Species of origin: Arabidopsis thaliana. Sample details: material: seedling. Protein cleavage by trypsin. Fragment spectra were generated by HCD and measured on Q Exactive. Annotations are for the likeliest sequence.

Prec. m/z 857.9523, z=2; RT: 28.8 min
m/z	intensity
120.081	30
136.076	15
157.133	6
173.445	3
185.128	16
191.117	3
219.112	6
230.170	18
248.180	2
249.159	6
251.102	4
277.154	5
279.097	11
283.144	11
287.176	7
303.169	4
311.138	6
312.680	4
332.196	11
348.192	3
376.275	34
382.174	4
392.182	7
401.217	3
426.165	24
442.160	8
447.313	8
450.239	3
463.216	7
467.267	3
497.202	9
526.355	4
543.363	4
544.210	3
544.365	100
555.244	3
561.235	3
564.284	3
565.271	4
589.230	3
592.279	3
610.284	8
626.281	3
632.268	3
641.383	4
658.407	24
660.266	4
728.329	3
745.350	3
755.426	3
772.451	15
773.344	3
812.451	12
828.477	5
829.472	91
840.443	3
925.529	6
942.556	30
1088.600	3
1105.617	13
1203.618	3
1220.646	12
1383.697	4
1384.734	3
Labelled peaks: 376.275 (y1), 447.313 (y2), 544.365 (y3), 658.407 (y4), 772.451 (y5), 829.472 (y6), 942.556 (y7), 1105.617 (y8), 1220.646 (y9), 1383.697 (y10), 185.128 (b2), 332.196 (b3), 610.284 (b5), 773.344 (b6), 526.355 (y3-H2O), 641.383 (y4-NH3), 755.426 (y5-NH3), 812.451 (y6-NH3), 925.529 (y7-NH3), 1088.600 (y8-NH3), 1203.618 (y9-NH3), 592.279 (b5-H2O), 157.133 (a2), 745.350 (a6), 191.117 (int AF-CO), 219.112 (int AF), 249.159 (int YI-CO), 251.102 (int YD-CO), 277.154 (int YI), 279.097 (int YD), 283.144 (int FY-CO), 311.138 (int FY), 382.174 (int AFY), 392.182 (int DYI), 426.165 (int FYD), 442.160 (int YDY), 497.202 (int AFYD), 555.244 (int YDYI), 589.230 (int FYDY), 120.081 (imm F), 136.076 (imm Y), 230.170 (whole tag)
Interpretation: LAFYDYIGNNPAK[TMT6plex] [secure]
PTMs: a TMT 6/10/11-plex tag on K13 | Molecular formula: C78[13C]4H120N17[15N]O22 | Calculated monoisotopic mass: 1713.8929 Da | Precursor mass error: -1.7 ppm | Explained intensity: 88% | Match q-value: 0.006 | Measured neutral mass: 1713.890 Da | Stretches of unproven order: L1-A2